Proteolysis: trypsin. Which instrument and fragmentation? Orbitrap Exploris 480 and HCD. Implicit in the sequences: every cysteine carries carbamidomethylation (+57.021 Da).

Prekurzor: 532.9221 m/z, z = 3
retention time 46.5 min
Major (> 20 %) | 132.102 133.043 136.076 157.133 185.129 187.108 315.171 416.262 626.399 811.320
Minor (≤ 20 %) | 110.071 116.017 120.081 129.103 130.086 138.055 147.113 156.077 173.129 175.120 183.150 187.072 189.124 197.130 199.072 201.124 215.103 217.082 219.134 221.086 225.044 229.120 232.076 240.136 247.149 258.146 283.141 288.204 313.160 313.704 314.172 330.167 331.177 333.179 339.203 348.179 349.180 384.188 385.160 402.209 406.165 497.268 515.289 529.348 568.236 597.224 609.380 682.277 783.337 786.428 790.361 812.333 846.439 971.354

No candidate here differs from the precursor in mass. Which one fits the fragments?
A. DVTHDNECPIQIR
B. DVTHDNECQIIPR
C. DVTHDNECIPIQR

DVTHDNECPIQIR, choice A. b and y ion matches: 13 for A, 10 for B and 11 for C.

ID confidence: 99%
Matched peaks: 110.071 is imm. H; 133.043 is imm. C(cam); 175.120 is y1; 187.108 is a2; 215.103 is b2; 288.204 is y2; 313.704 is y5²⁺; 339.203 is int PIQ; 406.165 is b7²⁺; 416.262 is y3; 529.348 is y4; 568.236 is b5; 609.380 is y5-NH3; 626.399 is y5; 682.277 is b6; 786.428 is y6; 811.320 is b7; 971.354 is b8